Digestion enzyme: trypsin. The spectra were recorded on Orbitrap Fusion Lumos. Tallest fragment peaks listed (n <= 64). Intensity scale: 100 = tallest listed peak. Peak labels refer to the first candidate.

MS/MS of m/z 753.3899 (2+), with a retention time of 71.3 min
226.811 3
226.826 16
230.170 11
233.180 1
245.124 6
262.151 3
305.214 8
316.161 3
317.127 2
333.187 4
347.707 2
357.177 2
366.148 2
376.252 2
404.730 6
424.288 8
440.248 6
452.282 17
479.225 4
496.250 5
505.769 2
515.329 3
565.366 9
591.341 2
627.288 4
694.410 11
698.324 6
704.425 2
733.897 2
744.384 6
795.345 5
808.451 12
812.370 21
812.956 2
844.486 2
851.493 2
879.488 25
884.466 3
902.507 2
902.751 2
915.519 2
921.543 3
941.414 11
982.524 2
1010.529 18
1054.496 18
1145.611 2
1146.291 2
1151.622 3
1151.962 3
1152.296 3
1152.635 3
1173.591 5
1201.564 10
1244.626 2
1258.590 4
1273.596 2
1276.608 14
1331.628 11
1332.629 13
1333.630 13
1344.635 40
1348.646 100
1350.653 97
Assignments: y2 +SR at 262.151, y3 +A at 333.187, y4 +Y at 496.250, y5 +M at 627.288, y6 +A at 698.324, y7 +N at 812.370, y8 +E at 941.414, y9 +L at 1054.496, b1 +[+304.2071]-F at 452.282, b2 +L at 565.366, b3 +E at 694.410, b4 +N at 808.451, b5 +A at 879.488, b6 +M at 1010.529, b7 +Y at 1173.591, b8 +A at 1244.626, y2-17 at 245.124, y3-17 at 316.161, y4-17 at 479.225, y7-17 at 795.345, a1 at 424.288, a5 at 851.493, precursor-18^2 at 744.384, internal NAM at 317.127, internal LEN at 357.177, internal AMY at 366.148, cleaved tag at 305.214
Likeliest peptide: [+304.2071]-FLENAMYASR
Conf.: very high
Alternative assignments: none found
Elemental formula: C61[13C]7H105N15[15N]2O19S
Error: -1.1 ppm
Intensity explained: 35%
Backbone bonds with an ion: 8 of 9
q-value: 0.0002